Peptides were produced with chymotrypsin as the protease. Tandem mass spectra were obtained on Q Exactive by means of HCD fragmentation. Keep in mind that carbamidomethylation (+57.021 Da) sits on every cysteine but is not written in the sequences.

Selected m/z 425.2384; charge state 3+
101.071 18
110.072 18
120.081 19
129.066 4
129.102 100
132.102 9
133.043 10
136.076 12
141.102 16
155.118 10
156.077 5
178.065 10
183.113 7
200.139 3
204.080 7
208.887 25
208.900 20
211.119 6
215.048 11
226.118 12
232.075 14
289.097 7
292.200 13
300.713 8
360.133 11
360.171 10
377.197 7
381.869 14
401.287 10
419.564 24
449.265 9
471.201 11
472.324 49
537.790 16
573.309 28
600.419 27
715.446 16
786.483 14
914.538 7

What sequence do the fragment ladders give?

Precursor at m/z 425.2384 and 3+, hence neutral mass 1272.693 Da.

In the y series, reading runs from the C-terminus and begins at water plus a proton (19.018):
y1 132.102: +113.084 = L/I
y3 401.287: +269.185 = a gap consistent with L/I + R
y4 472.324: +71.037 = A
y5 600.419: +128.095 = K
y6 715.446: +115.027 = D
y7 786.483: +71.037 = A
y8 914.538: +128.055 = Q
Last y ion to whole peptide (MH+): 359.16 = an unassigned stretch

b ladder as read from the N-terminus, with a proton (1.007) as the base:
b2 200.139: +199.132 = a gap consistent with A + K
b3 360.171: +160.032 = C(+57.02)

The steps fix (199.132 Da)CQADKA(269.185 Da)L, where a mass stands for residues that they leave open. L stands for leucine or isoleucine, which have the same mass.

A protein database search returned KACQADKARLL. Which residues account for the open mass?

The gap of 199.132 is KA, calculated 199.132.
The gap of 269.185 is RL, calculated 269.185.
Total: 1272.697 Da calculated, 1272.693 Da from the precursor.

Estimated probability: 99%
Assignments: 101.071: imm. Q, 132.102: y1, 133.043: imm. C(cam), 183.113: b2-NH3, 200.139: b2, 204.080: int AC-CO, 232.075: int AC, 289.097: int CQ, 292.200: y5-NH3^2+, 300.713: y5^2+, 360.133: int ACQ, 360.171: b3, 401.287: y3, 419.564: precursor-NH3^3+, 449.265: y8-NH3^2+, 471.201: b4-NH3, 472.324: y4, 537.790: y9^2+, 573.309: y10^2+, 600.419: y5, 715.446: y6, 786.483: y7, 914.538: y8